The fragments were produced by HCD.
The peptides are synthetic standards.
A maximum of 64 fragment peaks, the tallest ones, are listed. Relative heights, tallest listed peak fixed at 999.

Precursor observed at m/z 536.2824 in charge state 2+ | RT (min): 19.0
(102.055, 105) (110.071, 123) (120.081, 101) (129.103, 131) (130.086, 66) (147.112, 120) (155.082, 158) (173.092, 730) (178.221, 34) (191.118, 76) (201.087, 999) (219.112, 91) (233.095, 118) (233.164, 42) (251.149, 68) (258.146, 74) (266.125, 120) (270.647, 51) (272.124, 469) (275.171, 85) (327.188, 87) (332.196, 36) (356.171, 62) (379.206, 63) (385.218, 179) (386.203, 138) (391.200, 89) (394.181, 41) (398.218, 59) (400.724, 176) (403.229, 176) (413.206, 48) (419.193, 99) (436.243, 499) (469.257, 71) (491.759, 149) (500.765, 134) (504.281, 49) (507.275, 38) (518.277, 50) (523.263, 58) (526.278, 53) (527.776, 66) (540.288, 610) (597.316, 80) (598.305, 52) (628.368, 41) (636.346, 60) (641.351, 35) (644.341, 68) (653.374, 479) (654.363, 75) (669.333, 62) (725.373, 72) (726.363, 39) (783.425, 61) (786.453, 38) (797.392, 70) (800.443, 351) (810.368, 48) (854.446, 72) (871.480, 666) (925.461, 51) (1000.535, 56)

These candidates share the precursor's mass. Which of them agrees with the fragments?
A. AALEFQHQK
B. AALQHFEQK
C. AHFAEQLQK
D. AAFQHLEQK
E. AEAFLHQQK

The peptide is AEAFLHQQK (E).

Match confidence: 99%
Identified fragments: 201.087 b2+ | 173.092 a2+ | 871.480 y7+ | 540.288 y4+ | 436.243 y7++ | 653.374 y5+ | 272.124 b3+ | 800.443 y6+ | 385.218 y3-H2O+ | 403.229 y3+ | 400.724 y6++ | 491.759 y8-H2O++ | 386.203 y3-NH3+ | 500.765 y8++ | 129.103 y1-H2O+ | 110.071 Imm-H | 266.125 int. HQ | 147.112 y1+ | 102.055 Imm-E | 120.081 Imm-F | 419.193 b4+ | 219.112 int. AF | 391.200 a4+ | 327.188 y5++ | 275.171 y2+ | 191.118 int. AF-CO | 258.146 y2-NH3+ | 854.446 y7-NH3+ | 469.257 int. AFLH | 797.392 b7+ | 251.149 int. LH | 130.086 y1-NH3+ | 527.776 prec-NH3++ | 379.206 int. LHQ | 669.333 b6+ | 636.346 y5-NH3+ | 398.218 int. FLH | 523.263 y4-NH3+ | 526.278 int. FLHQ | 925.461 b8+ | 270.647 y4++ | 394.181 int. HQQ | 332.196 int. AFL